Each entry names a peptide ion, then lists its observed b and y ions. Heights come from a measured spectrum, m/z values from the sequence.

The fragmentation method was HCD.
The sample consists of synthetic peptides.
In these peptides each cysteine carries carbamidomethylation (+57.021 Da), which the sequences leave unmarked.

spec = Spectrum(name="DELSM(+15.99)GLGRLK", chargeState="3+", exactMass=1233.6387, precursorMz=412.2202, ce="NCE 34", mass=[147.113, 237.163, 245.077, 260.197, 293.705, 322.216, 358.161, 395.734, 416.298, 439.250, 473.319, 495.792, 560.313, 586.404, 643.425, 790.460, 877.492], intensity=[900, 40, 680, 230, 40, 220, 30, 470, 60, 1000, 720, 410, 20, 170, 970, 120, 110], annotation=["y1", "y4 2+", "b2", "y2", "y5 2+", "y6 2+", "b3", "y7 2+", "y3", "y8 2+", "y4", "y9 2+", "y10 2+", "y5", "y6", "y7", "y8"])

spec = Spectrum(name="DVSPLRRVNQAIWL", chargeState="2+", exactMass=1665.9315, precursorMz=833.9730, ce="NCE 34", mass=[132.102, 215.103, 302.135, 318.181, 412.741, 519.296, 583.325, 618.844, 668.373, 675.386, 683.409, 726.925, 768.426, 776.460, 999.573, 1236.681, 1349.765], intensity=[10, 80, 20, 170, 20, 40, 60, 150, 20, 150, 50, 60, 110, 1000, 20, 10, 20], annotation=["y1", "b2", "b3", "y2", "b7 2+", "b9 2+", "b10 2+", "b11 2+", "b6", "b12 2+", "y11 2+", "y12 2+", "b13 2+", "y13 2+", "y8", "b11", "b12"])

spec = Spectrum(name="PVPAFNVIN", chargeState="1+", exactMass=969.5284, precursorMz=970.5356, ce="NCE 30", mass=[133.061, 197.128, 246.145, 294.181, 365.218, 459.256, 606.325, 626.330, 725.398, 774.414, 838.482, 873.483], intensity=[50, 380, 70, 120, 440, 40, 40, 600, 880, 1000, 250, 50], annotation=["y1", "b2", "y2", "b3", "b4", "y4", "y5", "b6", "b7", "y7", "b8", "y8"])

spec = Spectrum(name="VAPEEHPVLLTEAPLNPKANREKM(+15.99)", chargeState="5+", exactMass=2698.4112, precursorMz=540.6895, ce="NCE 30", mass=[166.053, 171.113, 294.148, 330.511, 380.685, 438.571, 446.737, 462.250, 486.761, 495.263, 538.947, 552.285, 576.642, 608.827, 614.336, 647.359, 657.353, 658.348, 692.872, 693.867, 725.397, 757.393, 764.372, 768.411, 798.935, 807.917, 811.425, 855.957, 864.459, 921.001, 989.520, 1103.563, 1216.634, 1313.699], intensity=[110, 370, 20, 40, 20, 320, 50, 100, 30, 260, 80, 180, 30, 220, 40, 30, 1000, 290, 480, 160, 90, 280, 50, 30, 40, 590, 30, 20, 210, 150, 110, 30, 20, 20], annotation=["y1", "b2", "y2", "y8 3+", "b7 2+", "y11 3+", "y7 2+", "y12 3+", "b9 2+", "y8 2+", "y14 3+", "y9 2+", "y15 3+", "y10 2+", "y16 3+", "y17 3+", "y11 2+", "b12 2+", "y12 2+", "b13 2+", "y19 3+", "y13 2+", "y6", "y20 3+", "b15 2+", "y14 2+", "y21 3+", "b16 2+", "y15 2+", "y16 2+", "y8", "y9", "y21 2+", "y11"])

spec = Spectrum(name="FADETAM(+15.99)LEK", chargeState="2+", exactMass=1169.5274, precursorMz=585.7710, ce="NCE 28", mass=[147.113, 219.113, 276.155, 334.140, 389.239, 463.182, 476.718, 512.237, 536.275, 607.312, 635.267, 708.360, 782.303, 837.402, 895.387, 952.429, 1023.466], intensity=[70, 520, 40, 200, 50, 50, 20, 20, 70, 170, 20, 300, 10, 200, 10, 1000, 320], annotation=["y1", "b2", "y2", "b3", "y3", "b4", "y8 2+", "y9 2+", "y4", "y5", "b6", "y6", "b7", "y7", "b8", "y8", "y9"])

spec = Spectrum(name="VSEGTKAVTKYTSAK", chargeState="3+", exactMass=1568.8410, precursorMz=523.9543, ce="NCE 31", mass=[147.113, 187.108, 218.150, 305.182, 349.198, 399.721, 406.230, 449.256, 484.774, 548.822, 569.293, 599.346, 627.856, 673.352, 692.378, 697.388, 712.375, 735.894, 798.436, 897.504, 968.541, 1096.636], intensity=[159, 159, 34, 23, 11, 23, 45, 23, 11, 57, 102, 34, 273, 45, 477, 45, 45, 1000, 80, 57, 68, 11], annotation=["y1", "b2", "y2", "y3", "y6 2+", "y7 2+", "y4", "y8 2+", "y9 2+", "y10 2+", "y5", "y11 2+", "y12 2+", "b7", "y13 2+", "y6", "b14 2+", "y14 2+", "y7", "y8", "y9", "y10"])

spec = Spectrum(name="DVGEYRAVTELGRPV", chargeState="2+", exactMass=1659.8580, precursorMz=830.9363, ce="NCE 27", mass=[215.103, 215.139, 401.167, 428.262, 541.346, 630.857, 670.388, 695.378, 720.331, 723.870, 771.436, 772.397, 773.423, 870.504, 890.437, 941.541, 1120.527, 1233.611], intensity=[10, 120, 10, 30, 130, 320, 10, 10, 30, 520, 40, 30, 1000, 20, 10, 50, 90, 20], annotation=["b2", "y2", "b4", "y4", "y5", "y11 2+", "y6", "y12 2+", "b6", "b13 2+", "y7", "b14 2+", "y14 2+", "y8", "b8", "y9", "b10", "b11"])

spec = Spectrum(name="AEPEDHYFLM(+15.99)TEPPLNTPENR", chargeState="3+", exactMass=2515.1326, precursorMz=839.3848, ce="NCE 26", mass=[175.119, 201.087, 289.162, 470.746, 515.257, 519.272, 616.305, 625.263, 675.787, 679.268, 730.348, 740.308, 842.332, 843.432, 940.485, 989.400, 1037.537, 1102.484, 1158.534, 1166.580, 1249.519, 1479.610], intensity=[10, 60, 30, 40, 60, 1000, 40, 30, 20, 10, 50, 20, 20, 20, 120, 40, 460, 50, 30, 20, 30, 140], annotation=["y1", "b2", "y2", "y8 2+", "y4", "y9 2+", "y5", "b10 2+", "b11 2+", "b6", "y6", "b12 2+", "b7", "y7", "y8", "b8", "y9", "b9", "y19 2+", "y10", "b10", "b12"])

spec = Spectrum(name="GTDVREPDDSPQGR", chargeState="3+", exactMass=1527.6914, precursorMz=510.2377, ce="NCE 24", mass=[159.076, 229.130, 232.140, 272.646, 274.103, 360.199, 373.172, 435.701, 436.199, 457.252, 493.215, 529.273, 536.731, 544.284, 578.771, 628.305, 658.315, 659.311, 685.818, 774.338, 870.395, 871.390, 985.422, 1072.454], intensity=[180, 240, 20, 50, 40, 30, 10, 20, 70, 360, 40, 20, 80, 110, 150, 250, 50, 90, 1000, 20, 20, 20, 30, 40], annotation=["b2", "y4 2+", "y2", "y5 2+", "b3", "y3", "b4", "b8 2+", "y8 2+", "y4", "b9 2+", "b5", "b10 2+", "y5", "y10 2+", "y11 2+", "b6", "y6", "y12 2+", "y7", "b8", "y8", "b9", "b10"])

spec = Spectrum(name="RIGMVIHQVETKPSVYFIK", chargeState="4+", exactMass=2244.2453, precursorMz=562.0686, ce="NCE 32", mass=[147.113, 260.197, 270.192, 404.237, 407.265, 427.245, 458.254, 468.266, 491.292, 497.282, 517.800, 526.292, 557.323, 559.315, 570.329, 582.321, 606.337, 613.670, 632.845, 655.871, 662.693, 669.397, 670.407, 696.893, 719.901, 756.429, 788.430, 788.935, 807.466, 853.482, 935.524, 981.577, 993.535, 1034.593, 1082.625, 1163.635], intensity=[438, 156, 62, 438, 125, 906, 188, 938, 62, 94, 500, 62, 469, 94, 188, 719, 94, 62, 344, 94, 125, 156, 750, 156, 156, 406, 188, 94, 469, 1000, 62, 62, 62, 62, 62, 62], annotation=["y1", "y2", "b2", "b7 2+", "y3", "y7 2+", "b4", "b8 2+", "y8 2+", "b13 3+", "b9 2+", "b14 3+", "b5", "b15 3+", "y4", "b10 2+", "y10 2+", "b16 3+", "b11 2+", "y11 2+", "b17 3+", "y5", "b6", "b12 2+", "y12 2+", "y6", "y13 2+", "b14 2+", "b7", "y7", "b8", "y8", "b17 2+", "b9", "y9", "b10"])

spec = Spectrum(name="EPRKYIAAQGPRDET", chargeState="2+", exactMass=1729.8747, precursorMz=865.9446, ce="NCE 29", mass=[741.894, 752.897, 801.423, 802.369, 806.416, 1057.527, 1220.591, 1348.686], intensity=[60, 30, 1000, 20, 30, 10, 10, 20], annotation=["b13 2+", "y13 2+", "y14 2+", "y7", "b14 2+", "y10", "y11", "y12"])

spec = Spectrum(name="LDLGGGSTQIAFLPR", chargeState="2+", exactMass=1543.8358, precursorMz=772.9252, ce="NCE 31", mass=[175.119, 229.118, 272.172, 342.202, 385.256, 399.224, 422.756, 456.245, 513.267, 532.324, 600.299, 602.328, 603.361, 658.870, 716.445, 829.405, 844.504, 942.489, 945.552, 1013.526, 1032.584, 1089.605, 1146.627, 1203.648, 1316.732], intensity=[160, 460, 770, 70, 510, 70, 20, 40, 40, 350, 30, 50, 760, 130, 410, 60, 350, 40, 340, 30, 310, 310, 530, 1000, 120], annotation=["y1", "b2", "y2", "b3", "y3", "b4", "y7 2+", "b5", "b6", "y4", "b7", "y12 2+", "y5", "y13 2+", "y6", "b9", "y7", "b10", "y8", "b11", "y9", "y10", "y11", "y12", "y13"])

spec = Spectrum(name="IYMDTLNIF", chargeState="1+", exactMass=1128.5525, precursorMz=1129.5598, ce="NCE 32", mass=[277.155, 279.170, 408.195, 523.222, 624.270, 737.354, 851.397, 964.481], intensity=[1000, 120, 140, 320, 540, 220, 310, 240], annotation=["b2", "y2", "b3", "b4", "b5", "b6", "b7", "b8"])